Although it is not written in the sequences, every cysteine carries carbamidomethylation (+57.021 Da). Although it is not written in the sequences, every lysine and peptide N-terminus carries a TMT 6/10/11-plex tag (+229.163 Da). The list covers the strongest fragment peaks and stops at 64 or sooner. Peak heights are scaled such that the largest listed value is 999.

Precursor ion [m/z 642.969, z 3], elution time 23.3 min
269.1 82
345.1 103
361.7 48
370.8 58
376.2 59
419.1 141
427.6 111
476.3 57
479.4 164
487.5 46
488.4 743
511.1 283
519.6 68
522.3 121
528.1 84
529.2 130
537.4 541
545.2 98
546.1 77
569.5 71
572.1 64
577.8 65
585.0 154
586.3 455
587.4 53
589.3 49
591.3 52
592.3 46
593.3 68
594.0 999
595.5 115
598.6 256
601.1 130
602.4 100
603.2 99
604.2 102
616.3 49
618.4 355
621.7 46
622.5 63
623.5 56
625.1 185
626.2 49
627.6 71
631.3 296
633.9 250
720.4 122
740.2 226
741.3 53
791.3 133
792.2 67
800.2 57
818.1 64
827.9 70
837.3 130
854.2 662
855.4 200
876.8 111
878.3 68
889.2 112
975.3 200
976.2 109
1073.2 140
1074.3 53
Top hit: DPSGPGNPSAES[+79.9663]PLHR
ID confidence: 0.95
Other possibilities: n/a
Modified residues: phosphorylation on S12
Formula: C75[13C]4H125N23[15N]O30P
Monoisotopic mass: 1925.8836 Da
Cleavages seen: 10 of 15
Matched peaks:
y10 2+: 594.0
y9-H3PO4 2+ or y8 2+: 488.4
b7: 854.2
y9 2+: 537.4
b4: 586.3
b3-H2O or b9-H2O 2+: 511.1
b6: 740.2
b7 M+1: 855.4
y9-H3PO4: 975.3
y9: 1073.2
y7-H3PO4: 791.3
b3: 529.2
b7-NH3: 837.3
y6-H3PO4: 720.4
y4: 522.3
y7: 889.2
b15 2+: 876.8
b1: 345.1
y10-H3PO4 2+: 545.2
y9-H2O 2+ or y15 3+: 528.1
b15-H3PO4 2+: 827.9
y8-H3PO4: 878.3
b9 2+: 519.6
y7-H3PO4 M+1: 792.2
y6: 818.1
b8 2+: 476.3
b4 M+1: 587.4
y9 M+1: 1074.3
b6 M+1: 741.3
y5-H3PO4: 591.3

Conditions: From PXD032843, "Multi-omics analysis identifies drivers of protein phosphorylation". The analysed material came from Mus musculus. The study asks which genetic factors drive protein phosphorylation across genetically diverse mice. Heart, kidney and liver from one male and one female mouse of each of 58 Collaborative Cross strains were profiled for proteins, phosphopeptides and transcripts. Phosphorylation QTL were mapped and mediation analysis identified kinases and other regulators. Each run is a TMT multiplex of many mice. Urea lysis, reduction/alkylation, Lys-C/trypsin digestion, TMT16plex (heart, kidney) or TMT11plex (liver) labelling with pooled reference channel, Fe-NTA phosphopeptide enrichment; nanoLC on Orbitrap Eclipse/Lumos, SPS-MS3, FAIMS. Sample conditions: strain: Collaborative Cross strains (mixed in multiplex); material: liver; treatment: fasted 6 hours; extract: Fe-NTA phosphopeptide enrichment; multiplexed samples: male and female mice of 58 Collaborative Cross strains plus pooled reference. Enzymatic digestion was performed using trypsin. Which fragmentation method? CID. Fragment masses are of low resolution, good to about 0.5 m/z.